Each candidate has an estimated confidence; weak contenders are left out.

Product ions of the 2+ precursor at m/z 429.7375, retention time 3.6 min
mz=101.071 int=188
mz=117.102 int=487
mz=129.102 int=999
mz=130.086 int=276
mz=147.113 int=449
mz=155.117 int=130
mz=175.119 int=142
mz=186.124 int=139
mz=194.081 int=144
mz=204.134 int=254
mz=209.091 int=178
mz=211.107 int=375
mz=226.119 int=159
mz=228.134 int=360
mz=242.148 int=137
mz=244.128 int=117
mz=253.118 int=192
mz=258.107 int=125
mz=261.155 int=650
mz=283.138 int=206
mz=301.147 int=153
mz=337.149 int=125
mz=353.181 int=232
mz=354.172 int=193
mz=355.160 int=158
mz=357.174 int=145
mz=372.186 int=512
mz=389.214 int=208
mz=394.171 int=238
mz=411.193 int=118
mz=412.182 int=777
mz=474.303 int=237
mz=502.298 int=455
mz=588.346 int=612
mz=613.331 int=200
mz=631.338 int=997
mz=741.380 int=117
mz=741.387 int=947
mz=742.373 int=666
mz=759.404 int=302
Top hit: VQELQNK [0.75]; or VQEIQNK [0.25]
I/L variants: identical fragment masses.
Precursor neutral mass: 857.460 Da
Explained peaks for the leading candidate: immonium Q 101.071 | y1-18 129.102 | y1-17 130.086 | y1 147.113 | b2-17 211.107 | b2 228.134 | int LQ 242.148 | y2-17 244.128 | int QE 258.107 | y2 261.155 | b3 357.174 | y3-17 372.186 | y3 389.214 | y4 502.298 | y5-18 613.331 | y5 631.338 | y6-18 741.387 | y6-17 742.373 | y6 759.404

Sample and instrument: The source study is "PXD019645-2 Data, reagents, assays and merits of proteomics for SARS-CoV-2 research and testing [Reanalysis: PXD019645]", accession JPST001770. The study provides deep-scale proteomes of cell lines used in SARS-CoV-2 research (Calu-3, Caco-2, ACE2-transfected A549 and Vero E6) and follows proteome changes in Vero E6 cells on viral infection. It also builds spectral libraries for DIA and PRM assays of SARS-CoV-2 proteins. The enzyme used for digestion was trypsin. The measurements were made on Orbitrap Fusion Lumos.